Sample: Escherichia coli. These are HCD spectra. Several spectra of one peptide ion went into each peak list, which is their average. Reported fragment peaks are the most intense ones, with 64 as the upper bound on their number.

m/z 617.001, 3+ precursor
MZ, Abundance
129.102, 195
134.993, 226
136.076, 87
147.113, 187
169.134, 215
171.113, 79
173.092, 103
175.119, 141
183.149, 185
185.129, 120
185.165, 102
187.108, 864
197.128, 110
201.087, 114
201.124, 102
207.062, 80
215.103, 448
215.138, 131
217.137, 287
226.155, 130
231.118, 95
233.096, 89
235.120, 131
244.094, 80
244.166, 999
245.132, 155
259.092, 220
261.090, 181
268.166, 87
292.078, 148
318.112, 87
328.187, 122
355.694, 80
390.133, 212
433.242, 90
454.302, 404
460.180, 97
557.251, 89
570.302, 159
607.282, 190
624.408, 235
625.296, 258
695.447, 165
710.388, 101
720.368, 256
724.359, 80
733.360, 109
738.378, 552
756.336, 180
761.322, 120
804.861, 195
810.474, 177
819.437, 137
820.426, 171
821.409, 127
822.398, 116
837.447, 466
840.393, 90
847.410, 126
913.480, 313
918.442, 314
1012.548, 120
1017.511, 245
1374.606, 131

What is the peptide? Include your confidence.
{"LGHTDTLVVCDAGLPIPK": "firm"}

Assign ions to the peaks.
y1 = 147.113, y2 = 244.166, y4 = 454.302, y6 = 624.408, y7 = 695.447, y8 = 810.474, y9 = 913.480, y10 = 1012.548, b2 = 171.113, b6 = 625.296, b7 = 738.378, b8 = 837.447, y1-H2O = 129.102, y2-H2O = 226.155, b6-H2O = 607.282, b7-H2O = 720.368, b8-H2O = 819.437, a7 = 710.388, DAG internal = 244.094, GLP internal = 268.166, VCD internal = 318.112